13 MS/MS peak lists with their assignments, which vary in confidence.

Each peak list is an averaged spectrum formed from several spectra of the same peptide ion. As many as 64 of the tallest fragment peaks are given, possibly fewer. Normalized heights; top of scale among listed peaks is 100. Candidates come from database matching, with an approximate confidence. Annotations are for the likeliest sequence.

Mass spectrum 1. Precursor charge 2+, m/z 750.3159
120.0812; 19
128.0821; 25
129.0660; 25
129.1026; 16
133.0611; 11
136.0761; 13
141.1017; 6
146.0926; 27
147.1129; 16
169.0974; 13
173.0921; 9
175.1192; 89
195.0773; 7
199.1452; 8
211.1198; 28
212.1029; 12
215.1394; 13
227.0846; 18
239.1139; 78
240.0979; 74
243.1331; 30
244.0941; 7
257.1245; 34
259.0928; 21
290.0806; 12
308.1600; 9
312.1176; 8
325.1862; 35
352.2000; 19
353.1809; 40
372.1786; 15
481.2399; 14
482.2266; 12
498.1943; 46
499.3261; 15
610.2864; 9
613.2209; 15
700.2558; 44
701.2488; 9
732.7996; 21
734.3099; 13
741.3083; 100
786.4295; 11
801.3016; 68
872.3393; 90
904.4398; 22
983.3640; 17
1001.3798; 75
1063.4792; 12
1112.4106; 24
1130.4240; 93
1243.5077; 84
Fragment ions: {"immonium Y": 136.0761, "internal AT": 173.0921, "y1": 175.1192, "internal IE-CO": 215.1394, "b2-H2O": 239.1139, "b2-NH3": 240.0979, "internal IE": 243.1331, "b2": 257.1245, "internal EE": 259.0928, "b3-H2O": 352.2000, "b3-NH3": 353.1809, "internal IEE": 372.1786, "b4-H2O": 481.2399, "b4-NH3": 482.2266, "y3": 498.1943, "b5-H2O": 610.2864, "y4": 613.2209, "y5": 700.2558, "y5 M+1": 701.2488, "prec-H2O++": 741.3083, "y6": 801.3016, "y7": 872.3393, "y8-H2O": 983.3640, "y8": 1001.3798, "y9-H2O": 1112.4106, "y9": 1130.4240, "y10": 1243.5077}
Match: QQIEEATSDY[Nitro]DR (confidence 0.99)
Mods: nitration on Y10

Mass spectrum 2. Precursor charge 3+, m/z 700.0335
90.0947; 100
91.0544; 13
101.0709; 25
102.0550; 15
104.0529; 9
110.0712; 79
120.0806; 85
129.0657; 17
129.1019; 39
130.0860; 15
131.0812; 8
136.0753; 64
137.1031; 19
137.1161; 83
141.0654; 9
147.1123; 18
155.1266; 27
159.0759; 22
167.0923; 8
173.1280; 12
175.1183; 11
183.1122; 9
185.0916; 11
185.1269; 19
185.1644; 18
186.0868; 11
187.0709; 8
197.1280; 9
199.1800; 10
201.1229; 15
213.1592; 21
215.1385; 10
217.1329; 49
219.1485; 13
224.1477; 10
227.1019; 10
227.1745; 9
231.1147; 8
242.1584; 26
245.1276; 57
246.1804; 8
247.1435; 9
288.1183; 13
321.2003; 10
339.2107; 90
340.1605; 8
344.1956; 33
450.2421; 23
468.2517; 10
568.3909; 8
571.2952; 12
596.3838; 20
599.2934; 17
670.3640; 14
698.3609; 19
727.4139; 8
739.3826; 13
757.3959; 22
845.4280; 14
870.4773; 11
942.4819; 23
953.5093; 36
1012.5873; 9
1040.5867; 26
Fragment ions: {"immonium Q": 101.0709, "immonium E": 102.0550, "immonium M": 104.0529, "immonium F": 120.0806, "y1-H2O": 137.1161, "y1": 155.1266, "y2-H2O": 224.1477, "y2": 242.1584, "internal TGE": 288.1183, "y3-H2O": 321.2003, "y3": 339.2107, "internal PFV": 344.1956, "y4-H2O": 450.2421, "y4": 468.2517, "b5": 571.2952, "y5": 599.2934, "b6": 670.3640, "y6": 698.3609, "b7-H2O": 739.3826, "b7": 757.3959, "y7": 845.4280, "b8": 870.4773, "y8": 942.4819, "b9-H2O": 953.5093}
Match: K[Label:13C(6)15N(2)]FTGEVSLTGQPFVMEPSK[Label:13C(6)15N(2)] (confidence 0.99)
Mods: a heavy SILAC label on K1 and a heavy SILAC label on K19

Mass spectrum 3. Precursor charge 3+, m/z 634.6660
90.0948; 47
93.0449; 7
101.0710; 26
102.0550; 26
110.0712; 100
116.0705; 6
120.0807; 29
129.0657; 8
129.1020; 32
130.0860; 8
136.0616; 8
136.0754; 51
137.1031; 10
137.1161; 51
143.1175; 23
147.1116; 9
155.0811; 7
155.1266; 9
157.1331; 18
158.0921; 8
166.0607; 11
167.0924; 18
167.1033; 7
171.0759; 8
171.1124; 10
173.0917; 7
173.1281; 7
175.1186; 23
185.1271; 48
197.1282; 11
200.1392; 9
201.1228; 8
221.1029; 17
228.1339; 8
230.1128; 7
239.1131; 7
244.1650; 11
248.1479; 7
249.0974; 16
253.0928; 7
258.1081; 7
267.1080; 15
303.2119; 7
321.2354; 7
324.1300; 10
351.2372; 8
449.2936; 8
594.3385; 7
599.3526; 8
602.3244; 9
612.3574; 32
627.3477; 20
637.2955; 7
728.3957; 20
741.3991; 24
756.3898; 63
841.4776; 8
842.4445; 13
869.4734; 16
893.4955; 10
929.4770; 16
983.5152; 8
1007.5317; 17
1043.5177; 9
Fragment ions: {"immonium Q": 101.0710, "immonium E": 102.0550, "immonium F": 120.0807, "immonium Y": 136.0754, "a2": 157.1331, "y1-NH3": 158.0921, "y1": 175.1186, "b2": 185.1271, "b3": 351.2372, "a5": 599.3526, "b5": 627.3477, "a6": 728.3957, "b6": 756.3898, "a7": 841.4776, "b7": 869.4734, "b8": 983.5152}
Match: LAR[Label:13C(6)15N(4)]FEELNSTEYQK[Label:13C(6)15N(2)]R (confidence 0.99)
Mods: a heavy SILAC label on R3 and a heavy SILAC label on K14

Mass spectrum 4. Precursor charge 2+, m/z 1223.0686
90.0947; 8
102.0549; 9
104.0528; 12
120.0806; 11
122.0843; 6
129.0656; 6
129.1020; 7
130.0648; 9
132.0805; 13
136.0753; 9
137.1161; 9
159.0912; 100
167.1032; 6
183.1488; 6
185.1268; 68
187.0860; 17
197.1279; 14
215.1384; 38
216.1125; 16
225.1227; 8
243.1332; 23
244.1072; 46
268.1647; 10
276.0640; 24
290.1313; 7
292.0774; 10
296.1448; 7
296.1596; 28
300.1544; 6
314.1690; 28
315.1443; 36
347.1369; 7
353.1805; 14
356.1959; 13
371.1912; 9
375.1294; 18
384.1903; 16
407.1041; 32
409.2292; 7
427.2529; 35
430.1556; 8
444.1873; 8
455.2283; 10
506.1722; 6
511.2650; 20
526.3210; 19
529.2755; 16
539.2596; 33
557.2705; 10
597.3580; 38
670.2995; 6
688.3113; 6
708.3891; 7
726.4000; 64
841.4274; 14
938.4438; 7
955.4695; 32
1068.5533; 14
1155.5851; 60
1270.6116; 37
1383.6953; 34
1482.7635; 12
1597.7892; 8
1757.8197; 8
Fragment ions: {"a1": 102.0549, "immonium M": 104.0528, "internal AG": 129.0656, "immonium W": 159.0912, "y1": 185.1268, "a2": 215.1384, "internal GW-CO": 216.1125, "b2-H2O": 225.1227, "b2": 243.1332, "internal GW": 244.1072, "internal C[Carbamidomethyl]D": 276.0640, "internal MC[Carbamidomethyl]": 292.0774, "b3-H2O": 296.1596, "internal EAV": 300.1544, "b3": 314.1690, "internal AGW": 315.1443, "b4-H2O": 353.1805, "b4": 371.1912, "internal C[Carbamidomethyl]DV": 375.1294, "internal MC[Carbamidomethyl]D": 407.1041, "y3": 427.2529, "internal NDEA": 430.1556, "internal MC[Carbamidomethyl]DV": 506.1722, "y4": 526.3210, "a5": 529.2755, "b5-H2O": 539.2596, "b5": 557.2705, "y5": 597.3580, "b6-H2O": 670.2995, "b6": 688.3113, "y6-H2O": 708.3891, "y6": 726.4000, "y7": 841.4274, "y8-NH3": 938.4438, "y8": 955.4695, "y9": 1068.5533, "y10": 1155.5851, "y11": 1270.6116, "y12": 1383.6953, "y13": 1482.7635, "y14": 1597.7892, "y15": 1757.8197}
Match: ELAGWMC[Carbamidomethyl]DVLDSINDEAVIER[Label:13C(6)15N(4)] (confidence 0.99)
Mods: carbamidomethylation on C7 and a heavy SILAC label on R21

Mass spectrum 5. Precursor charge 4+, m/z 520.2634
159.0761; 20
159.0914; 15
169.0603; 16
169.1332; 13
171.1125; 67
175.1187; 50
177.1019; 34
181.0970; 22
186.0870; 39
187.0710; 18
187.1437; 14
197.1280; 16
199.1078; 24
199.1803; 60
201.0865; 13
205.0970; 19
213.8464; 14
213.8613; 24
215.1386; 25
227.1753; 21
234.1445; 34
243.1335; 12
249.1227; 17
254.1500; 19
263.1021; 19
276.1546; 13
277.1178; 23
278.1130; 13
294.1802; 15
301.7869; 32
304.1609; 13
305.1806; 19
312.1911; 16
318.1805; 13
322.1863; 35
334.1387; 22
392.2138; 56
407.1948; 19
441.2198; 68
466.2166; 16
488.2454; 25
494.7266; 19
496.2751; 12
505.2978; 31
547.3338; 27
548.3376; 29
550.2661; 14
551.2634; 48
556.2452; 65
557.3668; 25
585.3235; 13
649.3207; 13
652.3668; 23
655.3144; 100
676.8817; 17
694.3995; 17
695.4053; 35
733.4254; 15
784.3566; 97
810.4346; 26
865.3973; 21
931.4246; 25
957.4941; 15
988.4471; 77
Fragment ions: {"y1": 175.1187, "y4+++": 186.0870, "a2": 215.1386, "b2": 243.1335, "y2": 304.1609, "internal LGF": 318.1805, "internal GFE": 334.1387, "y3": 441.2198, "y7++": 466.2166, "y8++": 494.7266, "y9++": 551.2634, "y4": 556.2452, "y5": 655.3144, "y6": 784.3566, "y7": 931.4246, "y8": 988.4471}
Match: ELS[Phospho]LGKLGVLGFEVDHER (confidence 0.99)
Mods: phosphorylation on S3

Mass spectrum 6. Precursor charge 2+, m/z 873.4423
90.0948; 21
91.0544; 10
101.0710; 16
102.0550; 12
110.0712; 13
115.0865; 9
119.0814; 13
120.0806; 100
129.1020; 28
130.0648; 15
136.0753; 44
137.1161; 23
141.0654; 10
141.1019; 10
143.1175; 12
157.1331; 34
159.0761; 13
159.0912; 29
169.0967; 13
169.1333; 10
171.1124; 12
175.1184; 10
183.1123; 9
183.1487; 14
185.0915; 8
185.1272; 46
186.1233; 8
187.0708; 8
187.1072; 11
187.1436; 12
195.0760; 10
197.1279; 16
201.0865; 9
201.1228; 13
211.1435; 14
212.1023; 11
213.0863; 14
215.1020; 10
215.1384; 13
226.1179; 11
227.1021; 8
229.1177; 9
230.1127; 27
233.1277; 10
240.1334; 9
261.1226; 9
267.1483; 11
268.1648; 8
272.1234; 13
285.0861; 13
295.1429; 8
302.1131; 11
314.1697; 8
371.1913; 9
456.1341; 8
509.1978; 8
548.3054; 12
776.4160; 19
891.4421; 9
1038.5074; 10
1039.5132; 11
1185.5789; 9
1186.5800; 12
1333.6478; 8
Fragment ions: {"immonium Q": 101.0710, "immonium E": 102.0550, "immonium F": 120.0806, "immonium Y": 136.0753, "a2": 157.1331, "b2": 185.1272, "b3-H2O": 268.1648, "y4": 548.3054, "y6": 776.4160, "y7": 891.4421, "y8": 1038.5074, "y8 M+1": 1039.5132, "y9": 1185.5789, "y9 M+1": 1186.5800}
Match: AITQFFFDVESYLR[Label:13C(6)15N(4)] (confidence 0.90)
Mods: a heavy SILAC label on R14

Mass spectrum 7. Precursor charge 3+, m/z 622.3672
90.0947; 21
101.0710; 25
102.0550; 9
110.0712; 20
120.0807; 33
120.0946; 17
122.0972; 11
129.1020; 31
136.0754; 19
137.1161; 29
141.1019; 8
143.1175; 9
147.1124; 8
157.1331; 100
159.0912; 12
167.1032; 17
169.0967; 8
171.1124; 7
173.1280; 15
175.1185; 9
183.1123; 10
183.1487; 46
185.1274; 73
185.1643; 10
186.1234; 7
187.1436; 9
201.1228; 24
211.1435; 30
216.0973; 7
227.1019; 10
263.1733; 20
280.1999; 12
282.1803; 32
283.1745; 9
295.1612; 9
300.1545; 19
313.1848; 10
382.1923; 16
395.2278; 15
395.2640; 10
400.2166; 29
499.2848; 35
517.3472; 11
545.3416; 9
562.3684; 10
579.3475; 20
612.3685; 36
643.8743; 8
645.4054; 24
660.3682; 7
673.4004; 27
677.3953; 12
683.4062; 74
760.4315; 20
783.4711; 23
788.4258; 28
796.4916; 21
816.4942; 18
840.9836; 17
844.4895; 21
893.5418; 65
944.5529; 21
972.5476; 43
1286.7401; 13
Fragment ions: {"immonium Q": 101.0710, "internal PA-CO": 141.1019, "a2": 157.1331, "internal PA": 169.0967, "internal PL-CO": 183.1487, "b2": 185.1274, "internal PL": 211.1435, "internal SGA": 216.0973, "internal IR[Label:13C(6)15N(4)]": 280.1999, "internal PLA": 282.1803, "b3": 300.1545, "y3": 313.1848, "b4-H2O": 395.2278, "internal PLAL": 395.2640, "y4": 400.2166, "y5": 499.2848, "b5": 579.3475, "y6": 612.3685, "y13++": 643.8743, "y7": 683.4062, "y15++": 783.4711, "y8": 796.4916, "a8": 816.4942, "b17++": 840.9836, "b8": 844.4895, "y9": 893.5418, "a9": 944.5529, "b9": 972.5476, "y13": 1286.7401}
Match: ALDIR[Label:13C(6)15N(4)]PPAQPLALVSGAR[Label:13C(6)15N(4)] (confidence 0.99)
Mods: a heavy SILAC label on R5 and a heavy SILAC label on R18

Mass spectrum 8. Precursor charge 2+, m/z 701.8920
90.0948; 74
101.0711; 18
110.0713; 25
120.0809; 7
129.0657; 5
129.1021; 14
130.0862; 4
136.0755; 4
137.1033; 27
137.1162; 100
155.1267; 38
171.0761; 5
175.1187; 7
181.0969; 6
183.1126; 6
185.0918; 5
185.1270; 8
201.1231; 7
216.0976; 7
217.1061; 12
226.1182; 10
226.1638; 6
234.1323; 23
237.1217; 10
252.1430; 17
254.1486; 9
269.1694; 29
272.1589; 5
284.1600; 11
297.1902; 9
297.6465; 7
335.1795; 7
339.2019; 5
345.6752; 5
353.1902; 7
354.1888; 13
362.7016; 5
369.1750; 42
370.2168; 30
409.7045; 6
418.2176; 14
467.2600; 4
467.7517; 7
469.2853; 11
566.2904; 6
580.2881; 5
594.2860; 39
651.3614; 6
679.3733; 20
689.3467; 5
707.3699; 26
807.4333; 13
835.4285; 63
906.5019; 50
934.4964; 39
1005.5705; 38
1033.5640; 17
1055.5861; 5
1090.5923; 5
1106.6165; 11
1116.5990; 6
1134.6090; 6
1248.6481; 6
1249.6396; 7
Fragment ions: {"immonium Q": 101.0711, "y1-H2O": 137.1162, "y1": 155.1267, "internal VT-H2O": 183.1126, "internal VT": 201.1231, "internal TN": 216.0976, "internal PQ": 226.1182, "b2-NH3": 237.1217, "y2-NH3": 252.1430, "b2": 254.1486, "y2": 269.1694, "internal PQL": 339.2019, "b6-NH3++": 345.6752, "y3-NH3": 353.1902, "b6++": 354.1888, "b3": 369.1750, "y3": 370.2168, "b7-NH3++": 409.7045, "b7++": 418.2176, "internal PQLQ": 467.2600, "b8++": 467.7517, "y4": 469.2853, "a5": 566.2904, "b5": 594.2860, "a6": 679.3733, "b6": 707.3699, "a7": 807.4333, "b7": 835.4285, "a8": 906.5019, "b8": 934.4964, "a9": 1005.5705, "b9": 1033.5640, "a10": 1106.6165, "b10-H2O": 1116.5990, "b10": 1134.6090, "b11": 1248.6481, "b11 M+1": 1249.6396}
Match: SR[Label:13C(6)15N(4)]DPQLQVVTNK[Label:13C(6)15N(2)] (confidence 0.99)
Mods: a heavy SILAC label on R2 and a heavy SILAC label on K12

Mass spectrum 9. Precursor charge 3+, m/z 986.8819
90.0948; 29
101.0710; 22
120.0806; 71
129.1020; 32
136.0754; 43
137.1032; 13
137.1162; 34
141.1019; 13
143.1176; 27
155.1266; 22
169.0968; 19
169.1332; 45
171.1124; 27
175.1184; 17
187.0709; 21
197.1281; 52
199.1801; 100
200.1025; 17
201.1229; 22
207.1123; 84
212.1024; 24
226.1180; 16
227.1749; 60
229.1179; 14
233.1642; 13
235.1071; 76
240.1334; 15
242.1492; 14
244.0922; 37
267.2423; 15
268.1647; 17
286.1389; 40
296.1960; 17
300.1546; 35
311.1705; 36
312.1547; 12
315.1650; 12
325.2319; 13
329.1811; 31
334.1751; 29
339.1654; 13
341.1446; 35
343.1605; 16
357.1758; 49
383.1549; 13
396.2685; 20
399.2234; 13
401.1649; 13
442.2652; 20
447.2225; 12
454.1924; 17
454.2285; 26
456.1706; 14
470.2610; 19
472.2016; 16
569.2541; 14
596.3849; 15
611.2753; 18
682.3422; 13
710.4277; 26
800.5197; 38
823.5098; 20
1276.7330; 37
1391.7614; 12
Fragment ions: {"immonium Q": 101.0710, "immonium F": 120.0806, "y1-H2O": 137.1162, "y1": 155.1266, "y3-H2O++": 169.0968, "a2": 207.1123, "b2": 235.1071, "b3": 334.1751, "y7": 800.5197}
Match: SFVAQGVDAIFIAPVVATGWEPVLK[Label:13C(6)15N(2)]EAK[Label:13C(6)15N(2)] (confidence 0.60)

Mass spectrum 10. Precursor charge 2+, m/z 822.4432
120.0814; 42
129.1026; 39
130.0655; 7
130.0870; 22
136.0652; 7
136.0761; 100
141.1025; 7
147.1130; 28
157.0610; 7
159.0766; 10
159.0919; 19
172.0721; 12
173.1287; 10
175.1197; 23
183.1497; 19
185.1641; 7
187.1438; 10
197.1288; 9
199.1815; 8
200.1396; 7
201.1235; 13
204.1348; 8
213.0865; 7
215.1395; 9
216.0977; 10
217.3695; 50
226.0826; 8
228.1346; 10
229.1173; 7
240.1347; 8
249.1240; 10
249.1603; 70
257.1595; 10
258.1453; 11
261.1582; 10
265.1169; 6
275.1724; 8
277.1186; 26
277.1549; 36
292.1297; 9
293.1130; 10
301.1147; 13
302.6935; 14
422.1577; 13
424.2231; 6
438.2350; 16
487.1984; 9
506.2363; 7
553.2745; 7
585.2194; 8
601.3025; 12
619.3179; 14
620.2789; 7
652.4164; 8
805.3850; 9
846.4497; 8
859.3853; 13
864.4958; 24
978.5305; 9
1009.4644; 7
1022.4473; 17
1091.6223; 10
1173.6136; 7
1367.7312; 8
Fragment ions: {"immonium F": 120.0814, "y1-H2O": 129.1026, "y1-NH3": 130.0870, "immonium Y": 136.0761, "y1": 147.1130, "a2": 249.1603, "b2": 277.1549, "b3": 424.2231, "internal PDH[Carbamidomethyl]V": 506.2363, "internal PDH[Carbamidomethyl]VL": 619.3179, "y5": 652.4164, "y7": 864.4958, "y8": 978.5305, "y9": 1091.6223, "y11": 1367.7312}
Match: YIFELNPDH[Carbamidomethyl]VLVK (confidence 0.98)
Mods: carbamidomethylation on H9

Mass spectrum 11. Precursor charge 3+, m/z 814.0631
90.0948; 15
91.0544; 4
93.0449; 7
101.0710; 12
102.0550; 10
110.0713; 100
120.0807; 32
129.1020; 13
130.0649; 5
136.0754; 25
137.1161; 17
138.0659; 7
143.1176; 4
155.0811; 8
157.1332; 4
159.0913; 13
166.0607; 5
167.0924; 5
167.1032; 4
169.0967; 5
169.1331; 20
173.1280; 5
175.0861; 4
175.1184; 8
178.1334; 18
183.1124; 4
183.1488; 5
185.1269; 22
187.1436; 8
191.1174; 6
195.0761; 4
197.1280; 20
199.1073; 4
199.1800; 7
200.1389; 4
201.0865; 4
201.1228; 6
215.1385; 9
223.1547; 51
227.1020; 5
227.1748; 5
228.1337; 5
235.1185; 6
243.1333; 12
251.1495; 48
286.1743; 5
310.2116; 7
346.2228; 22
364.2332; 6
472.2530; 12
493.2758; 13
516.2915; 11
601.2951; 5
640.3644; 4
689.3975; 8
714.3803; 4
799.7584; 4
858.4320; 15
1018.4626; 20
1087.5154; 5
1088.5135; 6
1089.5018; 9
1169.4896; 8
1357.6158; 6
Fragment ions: {"immonium E": 102.0550, "immonium H": 110.0713, "immonium W": 159.0913, "a2": 223.1547, "b2": 251.1495, "internal PVL": 310.2116, "b3-H2O": 346.2228, "b3": 364.2332, "b4": 493.2758, "b6": 689.3975}
Match: HLLEPVLEAM[Carbamidomethyl]NAC[Carbamidomethyl]GSLEWTR[Carbamidomethyl] (confidence 0.75) or HLLEPVLEAMNAC[Carbamidomethyl]GSLE[Carbamidomethyl]WTR[Carbamidomethyl] (confidence 0.05) or HLLEPVLE[Carbamidomethyl]AMNAC[Carbamidomethyl]GSLEWTR[Carbamidomethyl] (confidence 0.05)

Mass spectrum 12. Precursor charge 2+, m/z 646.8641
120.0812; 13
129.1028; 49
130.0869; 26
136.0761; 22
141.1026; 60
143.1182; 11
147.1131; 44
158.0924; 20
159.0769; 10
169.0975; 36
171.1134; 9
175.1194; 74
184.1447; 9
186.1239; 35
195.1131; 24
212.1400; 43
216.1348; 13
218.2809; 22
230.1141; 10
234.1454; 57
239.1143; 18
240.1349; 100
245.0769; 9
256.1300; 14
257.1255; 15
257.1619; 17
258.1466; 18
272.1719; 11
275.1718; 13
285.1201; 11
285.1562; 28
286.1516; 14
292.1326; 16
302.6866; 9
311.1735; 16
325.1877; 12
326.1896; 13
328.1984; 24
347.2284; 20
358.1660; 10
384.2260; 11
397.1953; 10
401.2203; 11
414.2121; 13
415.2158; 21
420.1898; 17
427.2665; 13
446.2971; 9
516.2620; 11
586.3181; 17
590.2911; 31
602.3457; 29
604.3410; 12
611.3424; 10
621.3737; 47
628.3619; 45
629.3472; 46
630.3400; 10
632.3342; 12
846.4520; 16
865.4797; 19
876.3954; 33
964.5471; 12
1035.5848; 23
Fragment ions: {"y1-H2O": 129.1028, "y1-NH3": 130.0869, "immonium Y": 136.0761, "y1": 147.1131, "y2-H2O": 216.1348, "y2": 234.1454, "b2-H2O": 240.1349, "b2": 258.1466, "b3-H2O": 311.1735, "y3": 347.2284, "b7-H2O++": 415.2158, "internal YQQ": 420.1898, "y4": 446.2971, "y10-H2O++": 602.3457, "y10++": 611.3424, "y7": 865.4797, "y8": 964.5471, "y9": 1035.5848}
Match: AK[Carboxymethyl]AVYQQVISK (confidence 0.99)
Mods: carboxymethylation on K2

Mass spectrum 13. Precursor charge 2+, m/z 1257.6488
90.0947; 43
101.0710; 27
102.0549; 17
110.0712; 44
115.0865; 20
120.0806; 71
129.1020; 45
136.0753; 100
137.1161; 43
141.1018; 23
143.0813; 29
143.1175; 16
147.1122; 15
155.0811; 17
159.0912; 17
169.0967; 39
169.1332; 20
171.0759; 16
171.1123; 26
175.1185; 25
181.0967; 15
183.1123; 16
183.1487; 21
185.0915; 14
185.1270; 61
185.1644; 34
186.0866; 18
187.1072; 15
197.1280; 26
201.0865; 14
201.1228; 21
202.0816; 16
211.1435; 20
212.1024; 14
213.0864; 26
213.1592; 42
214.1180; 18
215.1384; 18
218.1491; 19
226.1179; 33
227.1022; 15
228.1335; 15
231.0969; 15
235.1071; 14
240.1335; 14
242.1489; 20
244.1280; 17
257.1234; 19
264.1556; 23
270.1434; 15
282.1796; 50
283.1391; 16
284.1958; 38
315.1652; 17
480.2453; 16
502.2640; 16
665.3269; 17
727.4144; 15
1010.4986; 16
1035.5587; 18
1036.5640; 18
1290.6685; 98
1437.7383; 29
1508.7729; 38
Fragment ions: {"immonium F": 120.0806, "immonium Y": 136.0753, "y1": 185.1270, "a2": 185.1644, "b2": 213.1592, "internal VAA": 242.1489, "internal AAN": 257.1234, "y2": 282.1796, "b3": 284.1958, "y4": 502.2640, "y5": 665.3269, "y12": 1290.6685, "y13": 1437.7383, "y14": 1508.7729}
Match: LVAANSYTSVAFPAISTGVYGYPR[Label:13C(6)15N(4)] (confidence 0.90)
Mods: a heavy SILAC label on R24

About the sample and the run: The sample derives from Escherichia coli. The technique used to fragment the peptides was HCD.